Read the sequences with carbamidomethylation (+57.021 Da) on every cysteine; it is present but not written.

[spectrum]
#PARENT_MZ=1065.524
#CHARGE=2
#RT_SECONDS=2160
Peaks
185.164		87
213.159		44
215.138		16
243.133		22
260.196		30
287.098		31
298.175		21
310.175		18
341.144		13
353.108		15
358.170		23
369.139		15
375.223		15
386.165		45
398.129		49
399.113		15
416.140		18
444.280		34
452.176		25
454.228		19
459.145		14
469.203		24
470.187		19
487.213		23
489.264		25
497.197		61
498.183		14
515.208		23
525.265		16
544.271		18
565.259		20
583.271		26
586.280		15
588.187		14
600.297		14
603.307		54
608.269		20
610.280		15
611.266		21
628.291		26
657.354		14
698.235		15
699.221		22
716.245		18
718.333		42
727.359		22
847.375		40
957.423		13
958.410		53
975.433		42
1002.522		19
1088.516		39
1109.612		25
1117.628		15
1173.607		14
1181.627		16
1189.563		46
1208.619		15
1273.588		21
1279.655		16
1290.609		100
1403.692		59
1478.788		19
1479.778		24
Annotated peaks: 1290.609 = y11; 185.164 = a2; 1403.692 = y12; 603.307 = y5; 958.410 = y8-NH3; 1189.563 = y10; 386.165 = internal-N[+0.9840]GNV; 213.159 = b2; 975.433 = y8; 718.333 = y6; 847.375 = y7; 1088.516 = y9; 287.098 = internal-N[+0.9840]GN; 260.196 = y2; 628.291 = b6; 489.264 = y4; 243.133 = internal-IE; 727.359 = b7; 611.266 = b6-NH3; 1273.588 = y11-NH3; 416.140 = internal-EN[+0.9840]GN; 215.138 = internal-IT; 586.280 = y5-NH3; 375.223 = y3; 610.280 = b6-H2O; 459.145 = internal-DNND; 600.297 = a6; 957.423 = y8-H2O
Best candidate: VIEN[+0.9840]GNVITTIQEDNNDIK, probability 90%; alternatively VIENGN[+0.9840]VITTIQEDNNDIK, probability 10%
Modifications: deamidation on N4
Chemical formula: C89H148N24O36
Calculated monoisotopic mass: 2129.0488 Da
Protein match: Methionyl-tRNA formyltransferase (fmt, A5FNN7)
Location: 184-202
Measured neutral mass: 2129.033 Da
Order not fixed by the main ion series: V1-I2, E3-N6, I18-K19

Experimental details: The material is from Flavobacterium johnsoniae UW101. Sample conditions: strain: UW101; material: soluble fraction; extract: SDS-PAGE gel bands, trypsin digest. Protease used: trypsin. The spectra were recorded on Orbitrap Fusion Lumos.